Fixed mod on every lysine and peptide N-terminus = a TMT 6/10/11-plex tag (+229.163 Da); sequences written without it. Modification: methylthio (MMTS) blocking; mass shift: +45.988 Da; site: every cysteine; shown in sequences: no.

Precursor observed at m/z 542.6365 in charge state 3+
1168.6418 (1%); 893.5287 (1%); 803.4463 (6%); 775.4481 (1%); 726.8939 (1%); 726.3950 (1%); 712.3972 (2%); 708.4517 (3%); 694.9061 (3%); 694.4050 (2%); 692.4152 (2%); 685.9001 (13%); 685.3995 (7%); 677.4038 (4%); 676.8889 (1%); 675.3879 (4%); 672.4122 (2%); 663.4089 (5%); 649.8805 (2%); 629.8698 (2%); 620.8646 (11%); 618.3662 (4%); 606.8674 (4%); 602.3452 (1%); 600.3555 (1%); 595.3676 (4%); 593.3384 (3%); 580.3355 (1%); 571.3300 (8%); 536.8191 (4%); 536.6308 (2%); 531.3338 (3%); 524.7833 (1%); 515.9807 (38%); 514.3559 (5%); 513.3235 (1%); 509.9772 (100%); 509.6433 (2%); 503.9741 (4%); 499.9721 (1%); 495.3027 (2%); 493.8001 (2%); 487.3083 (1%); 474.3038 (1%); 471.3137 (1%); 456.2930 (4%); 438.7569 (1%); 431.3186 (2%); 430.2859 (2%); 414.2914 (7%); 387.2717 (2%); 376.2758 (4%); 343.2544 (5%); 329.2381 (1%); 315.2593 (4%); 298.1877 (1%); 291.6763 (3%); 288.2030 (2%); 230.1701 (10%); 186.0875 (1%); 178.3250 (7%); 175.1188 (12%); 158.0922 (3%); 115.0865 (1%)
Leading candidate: ISTSGQIRS[Phospho]VIR
Confidence in the match: secure
Calculated monoisotopic mass: 1624.8865 Da
Matched intensity: 59%
Protein: Paxillin (Pxn, A0A1D5RMM8)
Location: 549-560
Fragment assignments:
  175.1188 y_1
  288.2030 y_2
  387.2717 y_3
  343.2544 b_1
  430.2859 b_2
  531.3338 b_3
  618.3662 b_4
  675.3879 b_5
  803.4463 b_6
  536.8191 b_8++
  726.3950 b_11++
  158.0922 y_1-NH3
  456.2930 y_4-H3PO4
  593.3384 y_11-H3PO4++
  513.3235 b_3-H2O
  600.3555 b_4-H2O
  571.3300 b_9-H3PO4++
  620.8646 b_10-H3PO4++
  677.4038 b_11-H3PO4++
  315.2593 a_1
  775.4481 a_6
  509.9772 precursor-H3PO4+++
  536.6308 precursor-H2O+++
  186.0875 internal-GQ
  230.1701 tag ion
  726.8939 b_11++ isotope

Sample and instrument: This sample is of Mus musculus origin. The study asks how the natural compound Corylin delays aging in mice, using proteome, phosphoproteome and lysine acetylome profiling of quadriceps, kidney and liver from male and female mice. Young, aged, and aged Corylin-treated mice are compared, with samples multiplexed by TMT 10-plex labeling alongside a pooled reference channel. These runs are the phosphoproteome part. Conditions of this sample: strain: C57BL/6J; material: quadriceps muscle; extract: TiO2 phosphopeptide enrichment (acetyl-lysine flow-through); sex: male; mixed groups: young, aged, aged + Corylin, pooled reference. The enzyme used for digestion was trypsin. Measurements were performed with Orbitrap Fusion Lumos as the instrument.